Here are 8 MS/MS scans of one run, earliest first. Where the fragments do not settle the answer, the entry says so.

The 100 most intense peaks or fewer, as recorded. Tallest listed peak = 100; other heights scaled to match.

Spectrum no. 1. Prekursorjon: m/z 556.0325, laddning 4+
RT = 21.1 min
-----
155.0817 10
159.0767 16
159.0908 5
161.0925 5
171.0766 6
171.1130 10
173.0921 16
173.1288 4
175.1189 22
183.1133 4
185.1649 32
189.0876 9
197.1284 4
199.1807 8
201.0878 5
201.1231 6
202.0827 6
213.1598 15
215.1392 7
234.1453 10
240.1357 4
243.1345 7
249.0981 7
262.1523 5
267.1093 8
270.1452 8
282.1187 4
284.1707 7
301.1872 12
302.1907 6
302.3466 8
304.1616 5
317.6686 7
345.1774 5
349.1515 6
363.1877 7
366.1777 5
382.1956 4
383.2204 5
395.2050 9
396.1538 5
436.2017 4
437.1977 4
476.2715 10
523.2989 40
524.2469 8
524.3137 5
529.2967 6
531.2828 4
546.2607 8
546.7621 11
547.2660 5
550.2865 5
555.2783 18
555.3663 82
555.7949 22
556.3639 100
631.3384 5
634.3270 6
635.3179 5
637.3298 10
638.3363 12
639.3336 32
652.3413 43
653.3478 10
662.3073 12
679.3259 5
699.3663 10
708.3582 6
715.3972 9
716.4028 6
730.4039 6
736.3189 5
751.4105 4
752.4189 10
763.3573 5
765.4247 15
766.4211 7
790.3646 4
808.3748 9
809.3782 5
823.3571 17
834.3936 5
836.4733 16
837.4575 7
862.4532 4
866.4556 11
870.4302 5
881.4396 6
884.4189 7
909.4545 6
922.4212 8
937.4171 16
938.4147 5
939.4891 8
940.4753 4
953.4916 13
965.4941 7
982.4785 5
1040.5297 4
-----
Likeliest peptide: VLEHEKYNNQEALEGYRK with an M+1 precursor [0.90]
Calculated monoisotopic mass: 2219.0971 Da
Share of listed intensity explained: 23%
Backbone bonds with an ion: 7 of 17
Peak annotations:
  523.2989 y4
  262.1523 y4++
  652.3413 y5
  765.4247 y6
  383.2204 y6++
  836.4733 y7
  965.4941 y8
  213.1598 b2
  240.1357 b4++
  634.3270 y5-H2O
  635.3179 y5-NH3
  317.6686 y5-H2O++
  881.4396 b7-H2O
  185.1649 a2
  395.2050 internal HEK
  396.1538 internal EHE
  524.2469 internal EHEK
  653.3478 y5 13C
  766.4211 y6 13C

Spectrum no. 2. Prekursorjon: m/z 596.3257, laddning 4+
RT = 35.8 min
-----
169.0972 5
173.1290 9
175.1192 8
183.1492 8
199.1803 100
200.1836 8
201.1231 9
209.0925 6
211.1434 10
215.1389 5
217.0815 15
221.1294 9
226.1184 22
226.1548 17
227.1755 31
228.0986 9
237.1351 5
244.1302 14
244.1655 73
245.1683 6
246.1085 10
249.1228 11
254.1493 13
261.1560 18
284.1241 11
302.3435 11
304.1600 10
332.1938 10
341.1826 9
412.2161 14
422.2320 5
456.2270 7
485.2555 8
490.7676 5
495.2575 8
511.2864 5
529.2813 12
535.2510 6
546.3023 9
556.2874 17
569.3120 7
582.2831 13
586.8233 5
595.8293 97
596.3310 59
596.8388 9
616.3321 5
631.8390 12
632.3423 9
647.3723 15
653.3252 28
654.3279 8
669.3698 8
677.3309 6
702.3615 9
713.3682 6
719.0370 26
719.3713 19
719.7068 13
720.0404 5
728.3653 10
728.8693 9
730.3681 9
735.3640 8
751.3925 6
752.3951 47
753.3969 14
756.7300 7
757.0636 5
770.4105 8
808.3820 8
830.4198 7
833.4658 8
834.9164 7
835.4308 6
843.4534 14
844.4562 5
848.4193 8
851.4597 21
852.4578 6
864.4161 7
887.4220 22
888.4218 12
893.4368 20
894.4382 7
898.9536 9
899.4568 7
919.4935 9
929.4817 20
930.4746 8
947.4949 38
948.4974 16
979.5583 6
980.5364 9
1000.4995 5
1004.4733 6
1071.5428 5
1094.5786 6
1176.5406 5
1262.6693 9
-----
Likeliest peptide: LLSASLKENYPADKVVASYANK with an M+1 precursor [0.99]
Calculated monoisotopic mass: 2380.2638 Da
Share of listed intensity explained: 40%
Backbone bonds with an ion: 15 of 21
Peak annotations:
  261.1560 y2
  332.1938 y3
  495.2575 y4
  582.2831 y5
  653.3252 y6
  752.3951 y7
  851.4597 y8
  979.5583 y9
  1094.5786 y10
  1262.6693 y12
  631.8390 y12++
  713.3682 y13++
  834.9164 y15++
  898.9536 y16++
  719.0370 y20+++
  756.7300 y21+++
  227.1755 b2
  244.1302 y2-NH3
  735.3640 y7-NH3
  833.4658 y8-H2O
  199.1803 a2
  228.0986 internal SAS-H2O
  246.1085 internal SAS
  284.1241 internal PAD
  412.2161 internal PADK
  511.2864 internal PADKV
  535.2510 internal KENY
  200.1836 a2 13C
  632.3423 y12++ 13C
  654.3279 y6 13C
  719.3713 y20+++ 13C
  719.7068 y20+++ 13C2
  720.0404 y20+++ 13C3
  753.3969 y7 13C
  757.0636 y21+++ 13C
  852.4578 y8 13C
  899.4568 y16++ 13C

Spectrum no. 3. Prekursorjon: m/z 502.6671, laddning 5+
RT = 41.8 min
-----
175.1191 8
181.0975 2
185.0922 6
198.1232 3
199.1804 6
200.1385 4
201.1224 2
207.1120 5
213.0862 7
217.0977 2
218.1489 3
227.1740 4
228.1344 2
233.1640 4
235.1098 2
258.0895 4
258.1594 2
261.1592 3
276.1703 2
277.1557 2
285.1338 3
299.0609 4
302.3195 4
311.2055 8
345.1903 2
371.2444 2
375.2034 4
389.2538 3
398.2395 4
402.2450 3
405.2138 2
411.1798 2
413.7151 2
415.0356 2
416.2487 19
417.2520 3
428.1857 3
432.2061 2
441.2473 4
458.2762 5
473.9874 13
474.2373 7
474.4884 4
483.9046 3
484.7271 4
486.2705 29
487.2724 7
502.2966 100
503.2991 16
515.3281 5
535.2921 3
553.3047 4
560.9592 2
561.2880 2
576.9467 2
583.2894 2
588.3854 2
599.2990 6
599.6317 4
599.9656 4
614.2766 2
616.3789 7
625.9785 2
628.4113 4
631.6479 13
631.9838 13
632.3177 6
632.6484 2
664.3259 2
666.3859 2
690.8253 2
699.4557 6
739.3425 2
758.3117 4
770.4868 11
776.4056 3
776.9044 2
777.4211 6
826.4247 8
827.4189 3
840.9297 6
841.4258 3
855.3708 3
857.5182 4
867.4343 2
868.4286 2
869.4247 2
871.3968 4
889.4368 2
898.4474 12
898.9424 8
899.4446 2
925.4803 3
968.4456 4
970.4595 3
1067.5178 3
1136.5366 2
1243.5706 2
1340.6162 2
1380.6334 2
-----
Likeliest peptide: KFLNLPDEMRPEIVC[+57.0215]IHPTAK with an M+1 precursor [0.99]
Calculated monoisotopic mass: 2507.3029 Da
Share of listed intensity explained: 38%
Backbone bonds with an ion: 12 of 20
Peak annotations:
  218.1489 y2
  416.2487 y4
  553.3047 y5
  277.1557 y5++
  666.3859 y6
  826.4247 y7
  413.7151 y7++
  925.4803 y8
  776.4056 y13++
  840.9297 y14++
  560.9592 y14+++
  898.4474 y15++
  599.2990 y15+++
  631.6479 y16+++
  276.1703 b2
  389.2538 b3
  616.3789 b5
  200.1385 y2-H2O
  201.1224 y2-NH3
  398.2395 y4-H2O
  535.2921 y5-H2O
  889.4368 y15-H2O++
  258.1594 b2-H2O
  371.2444 b3-H2O
  486.2705 b4-NH3
  588.3854 a5
  375.2034 internal FLN
  411.1798 internal C[+57.0215]IH
  417.2520 y4 13C
  487.2724 b4-NH3 13C
  599.6317 y15+++ 13C
  599.9656 y15+++ 13C2
  631.9838 y16+++ 13C
  632.3177 y16+++ 13C2
  632.6484 y16+++ 13C3
  776.9044 y13++ 13C
  841.4258 y14++ 13C
  898.9424 y15++ 13C
  899.4446 y15++ 13C2

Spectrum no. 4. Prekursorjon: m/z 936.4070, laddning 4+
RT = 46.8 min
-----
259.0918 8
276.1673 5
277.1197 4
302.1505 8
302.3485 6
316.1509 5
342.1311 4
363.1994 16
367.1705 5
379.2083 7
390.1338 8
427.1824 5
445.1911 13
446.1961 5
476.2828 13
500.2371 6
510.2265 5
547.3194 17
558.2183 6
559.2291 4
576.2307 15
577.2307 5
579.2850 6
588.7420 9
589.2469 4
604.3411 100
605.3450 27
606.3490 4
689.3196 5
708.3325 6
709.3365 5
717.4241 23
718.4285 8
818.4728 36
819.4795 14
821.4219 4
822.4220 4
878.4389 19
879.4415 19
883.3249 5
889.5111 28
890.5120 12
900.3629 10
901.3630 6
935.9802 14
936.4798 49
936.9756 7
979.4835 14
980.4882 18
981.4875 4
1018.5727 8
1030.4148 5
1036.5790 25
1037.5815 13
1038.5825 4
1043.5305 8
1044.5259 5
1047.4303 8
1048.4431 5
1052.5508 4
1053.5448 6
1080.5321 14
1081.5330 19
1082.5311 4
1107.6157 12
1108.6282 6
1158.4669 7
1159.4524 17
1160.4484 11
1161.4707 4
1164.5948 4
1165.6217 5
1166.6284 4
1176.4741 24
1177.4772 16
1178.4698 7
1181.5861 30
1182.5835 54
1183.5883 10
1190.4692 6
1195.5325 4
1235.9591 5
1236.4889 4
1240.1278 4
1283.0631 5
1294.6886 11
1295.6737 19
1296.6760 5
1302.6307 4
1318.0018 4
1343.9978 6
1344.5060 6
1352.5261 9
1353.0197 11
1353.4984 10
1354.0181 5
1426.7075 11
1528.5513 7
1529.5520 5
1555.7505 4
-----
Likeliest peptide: QTHPEC[+57.0215]FFEPEDQKEC[+57.0215]SC[+57.0215]C[+57.0215]YAFATLGALSTR with an M+3 precursor [0.99]
Calculated monoisotopic mass: 3738.5847 Da
Share of listed intensity explained: 46%
Backbone bonds with an ion: 14 of 30
Peak annotations:
  276.1673 y2
  363.1994 y3
  476.2828 y4
  547.3194 y5
  604.3411 y6
  717.4241 y7
  818.4728 y8
  889.5111 y9
  1036.5790 y10
  1107.6157 y11
  367.1705 b3
  900.3629 b7
  1047.4303 b8
  1176.4741 b9
  588.7420 b9++
  1018.5727 y10-H2O
  1030.4148 b8-NH3
  1158.4669 b9-H2O
  1159.4524 b9-NH3
  1343.9978 b21-NH3++
  277.1197 internal FE
  342.1311 internal PED
  589.2469 b9++ 13C
  605.3450 y6 13C
  606.3490 y6 13C2
  718.4285 y7 13C
  819.4795 y8 13C
  890.5120 y9 13C
  901.3630 b7 13C
  1037.5815 y10 13C
  1038.5825 y10 13C2
  1108.6282 y11 13C
  1160.4484 b9-NH3 13C
  1177.4772 b9 13C
  1344.5060 b21-NH3++ 13C

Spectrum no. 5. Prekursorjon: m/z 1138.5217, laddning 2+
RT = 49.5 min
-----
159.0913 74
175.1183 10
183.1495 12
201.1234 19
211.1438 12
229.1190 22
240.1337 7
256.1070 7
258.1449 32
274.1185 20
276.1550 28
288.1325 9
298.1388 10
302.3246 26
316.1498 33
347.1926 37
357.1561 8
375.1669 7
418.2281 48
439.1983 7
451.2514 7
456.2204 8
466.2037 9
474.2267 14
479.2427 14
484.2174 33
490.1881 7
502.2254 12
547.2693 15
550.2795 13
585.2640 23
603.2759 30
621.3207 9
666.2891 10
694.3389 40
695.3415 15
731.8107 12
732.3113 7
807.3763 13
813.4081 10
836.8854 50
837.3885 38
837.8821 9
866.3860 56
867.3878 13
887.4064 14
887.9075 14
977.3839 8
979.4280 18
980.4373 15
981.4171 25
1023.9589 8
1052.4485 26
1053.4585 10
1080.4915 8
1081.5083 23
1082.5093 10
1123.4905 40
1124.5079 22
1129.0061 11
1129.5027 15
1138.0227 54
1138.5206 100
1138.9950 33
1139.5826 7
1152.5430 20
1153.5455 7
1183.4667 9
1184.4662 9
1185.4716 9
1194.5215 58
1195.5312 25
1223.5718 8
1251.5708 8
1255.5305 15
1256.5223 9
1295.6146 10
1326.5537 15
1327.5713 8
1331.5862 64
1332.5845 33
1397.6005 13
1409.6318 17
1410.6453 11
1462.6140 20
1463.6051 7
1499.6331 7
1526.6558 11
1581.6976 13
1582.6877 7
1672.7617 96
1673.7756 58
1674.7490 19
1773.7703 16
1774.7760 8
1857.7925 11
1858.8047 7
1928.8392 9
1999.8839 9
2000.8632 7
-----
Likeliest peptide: DLSWTPLMHAAADGDFEAAEK with an M+1 precursor [0.99]
Calculated monoisotopic mass: 2274.0263 Da
Share of listed intensity explained: 81%
Backbone bonds with an ion: 17 of 20
Peak annotations:
  276.1550 y2
  347.1926 y3
  418.2281 y4
  547.2693 y5
  694.3389 y6
  866.3860 y8
  981.4171 y9
  1052.4485 y10
  1123.4905 y11
  1194.5215 y12
  1331.5862 y13
  666.2891 y13++
  1462.6140 y14
  731.8107 y14++
  1672.7617 y16
  836.8854 y16++
  1773.7703 y17
  887.4064 y17++
  1023.9589 y19++
  1080.4915 y20++
  229.1190 b2
  316.1498 b3
  502.2254 b4
  603.2759 b5
  813.4081 b7
  1081.5083 b9
  1152.5430 b10
  1223.5718 b11
  1409.6318 b13
  1581.6976 b15
  1857.7925 b17
  1928.8392 b18
  1999.8839 b19
  258.1449 y2-H2O
  298.1388 b3-H2O
  484.2174 b4-H2O
  585.2640 b5-H2O
  201.1234 a2
  1129.0061 precursor-H2O++
  1138.0227 precursor++
  183.1495 internal PL-CO
  211.1438 internal PL
  256.1070 internal SW-H2O
  274.1185 internal SW
  288.1325 internal WT
  357.1561 internal SWT-H2O
  375.1669 internal SWT
  479.2427 internal PLMH
  550.2795 internal PLMHA
  159.0913 imm(W)
  695.3415 y6 13C
  732.3113 y14++ 13C
  837.3885 y16++ 13C
  867.3878 y8 13C
  887.9075 y17++ 13C
  1053.4585 y10 13C
  1082.5093 b9 13C
  1129.5027 precursor-H2O++ 13C
  1138.5206 precursor++ 13C
  1153.5455 b10 13C
  1195.5312 y12 13C
  1332.5845 y13 13C
  1410.6453 b13 13C
  1463.6051 y14 13C
  1582.6877 b15 13C
  1673.7756 y16 13C
  1774.7760 y17 13C
  1858.8047 b17 13C

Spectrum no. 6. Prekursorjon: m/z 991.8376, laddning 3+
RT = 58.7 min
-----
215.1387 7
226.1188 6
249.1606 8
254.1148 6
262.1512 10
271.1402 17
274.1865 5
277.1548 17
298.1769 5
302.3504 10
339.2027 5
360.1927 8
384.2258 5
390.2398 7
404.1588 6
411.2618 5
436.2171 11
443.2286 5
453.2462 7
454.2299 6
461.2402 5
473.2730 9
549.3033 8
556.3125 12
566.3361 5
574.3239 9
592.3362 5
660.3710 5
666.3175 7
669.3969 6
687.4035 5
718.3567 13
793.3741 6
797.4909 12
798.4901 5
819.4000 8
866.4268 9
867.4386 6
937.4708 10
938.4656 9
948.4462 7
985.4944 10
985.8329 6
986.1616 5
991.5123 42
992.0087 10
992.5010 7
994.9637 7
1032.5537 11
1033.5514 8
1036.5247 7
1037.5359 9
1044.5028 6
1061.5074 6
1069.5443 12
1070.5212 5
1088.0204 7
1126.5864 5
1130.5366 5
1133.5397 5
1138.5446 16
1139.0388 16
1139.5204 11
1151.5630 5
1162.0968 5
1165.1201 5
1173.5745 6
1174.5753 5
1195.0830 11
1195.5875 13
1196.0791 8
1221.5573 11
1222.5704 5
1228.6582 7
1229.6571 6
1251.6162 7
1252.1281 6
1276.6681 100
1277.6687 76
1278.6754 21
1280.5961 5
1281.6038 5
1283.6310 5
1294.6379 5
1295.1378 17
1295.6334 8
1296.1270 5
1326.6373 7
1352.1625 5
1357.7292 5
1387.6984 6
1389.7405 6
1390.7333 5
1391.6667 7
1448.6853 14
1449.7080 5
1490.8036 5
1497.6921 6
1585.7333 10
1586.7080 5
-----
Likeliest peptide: QAALSLITSVFQQHGAVC[+57.0215]IETPVMESR with an M+1 precursor [0.99]
Calculated monoisotopic mass: 2971.4896 Da
Share of listed intensity explained: 30%
Backbone bonds with an ion: 16 of 26
Peak annotations:
  262.1512 y2
  718.3567 y6
  819.4000 y7
  948.4462 y8
  1221.5573 y10
  1391.6667 y12
  1448.6853 y13
  1585.7333 y14
  793.3741 y14++
  994.9637 y17++
  1044.5028 y18++
  1088.0204 y19++
  1138.5446 y20++
  1195.0830 y21++
  1251.6162 y22++
  1295.1378 y23++
  271.1402 b3
  384.2258 b4
  254.1148 b3-NH3
  453.2462 b5-H2O
  454.2299 b5-NH3
  566.3361 b6-H2O
  985.4944 precursor-H2O+++
  298.1769 internal TPV
  985.8329 precursor-H2O+++ 13C
  986.1616 precursor-H2O+++ 13C2
  1139.0388 y20++ 13C
  1195.5875 y21++ 13C
  1196.0791 y21++ 13C2
  1222.5704 y10 13C
  1252.1281 y22++ 13C
  1295.6334 y23++ 13C
  1296.1270 y23++ 13C2

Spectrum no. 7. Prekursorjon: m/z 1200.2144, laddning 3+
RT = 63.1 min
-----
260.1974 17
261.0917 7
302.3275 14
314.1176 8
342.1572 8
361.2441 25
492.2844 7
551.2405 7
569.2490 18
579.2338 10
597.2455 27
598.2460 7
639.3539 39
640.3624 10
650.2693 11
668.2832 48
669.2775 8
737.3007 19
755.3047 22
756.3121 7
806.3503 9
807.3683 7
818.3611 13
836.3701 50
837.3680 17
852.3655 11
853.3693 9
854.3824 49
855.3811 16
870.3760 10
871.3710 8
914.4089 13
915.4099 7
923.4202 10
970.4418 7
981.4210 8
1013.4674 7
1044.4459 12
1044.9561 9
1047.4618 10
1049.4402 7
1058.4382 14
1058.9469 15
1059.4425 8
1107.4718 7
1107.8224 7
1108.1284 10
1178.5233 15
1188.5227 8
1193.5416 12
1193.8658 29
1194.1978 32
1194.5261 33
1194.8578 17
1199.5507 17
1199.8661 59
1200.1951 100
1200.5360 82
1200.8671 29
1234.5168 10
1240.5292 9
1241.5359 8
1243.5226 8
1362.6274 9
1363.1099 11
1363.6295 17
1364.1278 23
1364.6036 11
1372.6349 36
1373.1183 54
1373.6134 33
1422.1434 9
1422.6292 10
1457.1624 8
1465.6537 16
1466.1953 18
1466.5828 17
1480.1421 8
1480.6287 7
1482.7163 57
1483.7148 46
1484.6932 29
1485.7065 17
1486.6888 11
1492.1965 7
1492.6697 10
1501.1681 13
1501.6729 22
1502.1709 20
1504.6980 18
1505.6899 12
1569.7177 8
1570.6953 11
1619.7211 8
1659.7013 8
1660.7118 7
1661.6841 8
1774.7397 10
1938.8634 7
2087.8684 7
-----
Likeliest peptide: EMAQHASVPC[+57.0215]IHALDDFGHPLQMVC[+57.0215]DFMTIK [0.75]
Peak annotations:
  260.1974 y2
  361.2441 y3
  492.2844 y4
  639.3539 y5
  914.4089 y7
  1013.4674 y8
  1482.7163 y12
  1938.8634 y16
  1373.1183 y23++
  1466.1953 y25++
  261.0917 b2
  597.2455 b5
  668.2832 b6
  755.3047 b7
  854.3824 b8
  1619.7211 b28++
  1364.6036 y23-NH3++
  1492.6697 y26-H2O++
  314.1176 b3-H2O
  579.2338 b5-H2O
  650.2693 b6-H2O
  737.3007 b7-H2O
  836.3701 b8-H2O
  981.4210 b18-H2O++
  1661.6841 b29-NH3++
  569.2490 a5
  342.1572 internal FGH
  598.2460 b5 13C
  640.3624 y5 13C
  756.3121 b7 13C
  837.3680 b8-H2O 13C
  855.3811 b8 13C
  915.4099 y7 13C
  1373.6134 y23++ 13C
  1483.7148 y12 13C

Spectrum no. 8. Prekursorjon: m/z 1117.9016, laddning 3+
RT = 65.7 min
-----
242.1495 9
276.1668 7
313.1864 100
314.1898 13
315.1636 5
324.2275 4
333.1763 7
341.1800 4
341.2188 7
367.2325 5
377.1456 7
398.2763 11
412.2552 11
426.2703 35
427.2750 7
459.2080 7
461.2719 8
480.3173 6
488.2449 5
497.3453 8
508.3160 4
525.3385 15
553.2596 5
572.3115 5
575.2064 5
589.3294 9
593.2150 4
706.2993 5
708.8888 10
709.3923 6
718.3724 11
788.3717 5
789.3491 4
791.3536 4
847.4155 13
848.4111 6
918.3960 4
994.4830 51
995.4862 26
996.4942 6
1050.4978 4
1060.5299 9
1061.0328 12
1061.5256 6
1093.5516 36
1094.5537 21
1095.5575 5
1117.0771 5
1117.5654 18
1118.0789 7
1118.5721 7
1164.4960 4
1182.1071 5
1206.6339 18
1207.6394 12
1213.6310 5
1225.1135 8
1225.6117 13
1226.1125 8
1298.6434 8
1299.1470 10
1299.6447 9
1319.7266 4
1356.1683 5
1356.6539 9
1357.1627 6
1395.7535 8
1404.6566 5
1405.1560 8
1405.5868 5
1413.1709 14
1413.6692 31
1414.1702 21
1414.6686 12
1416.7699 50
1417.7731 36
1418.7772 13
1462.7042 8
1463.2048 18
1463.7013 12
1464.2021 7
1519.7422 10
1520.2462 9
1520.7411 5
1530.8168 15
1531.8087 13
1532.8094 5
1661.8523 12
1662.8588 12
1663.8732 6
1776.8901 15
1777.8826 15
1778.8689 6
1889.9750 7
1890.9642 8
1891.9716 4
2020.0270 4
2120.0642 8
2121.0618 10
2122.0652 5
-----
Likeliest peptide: LAQLVNDFSEITELDMNPLLVFEEQKEGK with an M+2 precursor [0.99]
Calculated monoisotopic mass: 3348.6799 Da
Share of listed intensity explained: 84%
Backbone bonds with an ion: 21 of 28
Peak annotations:
  333.1763 y3
  461.2719 y4
  589.3294 y5
  718.3724 y6
  847.4155 y7
  994.4830 y8
  1093.5516 y9
  1206.6339 y10
  1319.7266 y11
  1416.7699 y12
  708.8888 y12++
  1530.8168 y13
  1661.8523 y14
  1776.8901 y15
  1889.9750 y16
  2120.0642 y18
  1060.5299 y18++
  1225.1135 y21++
  1298.6434 y22++
  1356.1683 y23++
  1413.1709 y24++
  1462.7042 y25++
  313.1864 b3
  426.2703 b4
  525.3385 b5
  315.1636 y3-H2O
  1404.6566 y24-NH3++
  508.3160 b5-NH3
  398.2763 a4
  497.3453 a5
  242.1495 internal QL
  324.2275 internal PLL
  341.2188 internal QLV
  377.1456 internal NDF
  412.2552 internal AQLV
  459.2080 internal TELD
  314.1898 b3 13C
  427.2750 b4 13C
  709.3923 y12++ 13C
  848.4111 y7 13C
  995.4862 y8 13C
  996.4942 y8 13C2
  1061.0328 y18++ 13C
  1061.5256 y18++ 13C2
  1094.5537 y9 13C
  1095.5575 y9 13C2
  1207.6394 y10 13C
  1225.6117 y21++ 13C
  1226.1125 y21++ 13C2
  1299.1470 y22++ 13C
  1299.6447 y22++ 13C2
  1405.1560 y24-NH3++ 13C
  1413.6692 y24++ 13C
  1414.1702 y24++ 13C2
  1414.6686 y24++ 13C3
  1417.7731 y12 13C
  1418.7772 y12 13C2
  1463.2048 y25++ 13C
  1463.7013 y25++ 13C2
  1464.2021 y25++ 13C3
  1531.8087 y13 13C
  1532.8094 y13 13C2
  1662.8588 y14 13C
  1663.8732 y14 13C2
  1777.8826 y15 13C
  1890.9642 y16 13C
  1891.9716 y16 13C2
  2121.0618 y18 13C
  2122.0652 y18 13C2

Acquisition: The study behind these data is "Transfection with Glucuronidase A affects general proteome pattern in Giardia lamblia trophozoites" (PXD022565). Sampled organism(s): Giardia duodenalis assemblage B. The study tests how stable transfection with a plasmid expressing a foreign gene (E. coli glucuronidase A, GusA, with a puromycin resistance marker) changes the whole proteome of Giardia lamblia WBC6 trophozoites. Untransfected and GusA-transfected trophozoites were compared by label-free shotgun proteomics with three biological replicates each and three repeat injections. Experimental condition: strain: WBC6; material: trophozoites; genotype: wild type (untransfected); medium: modified TYI-S-33. The digestion used trypsin. Which instrument and fragmentation? Q Exactive HF and HCD.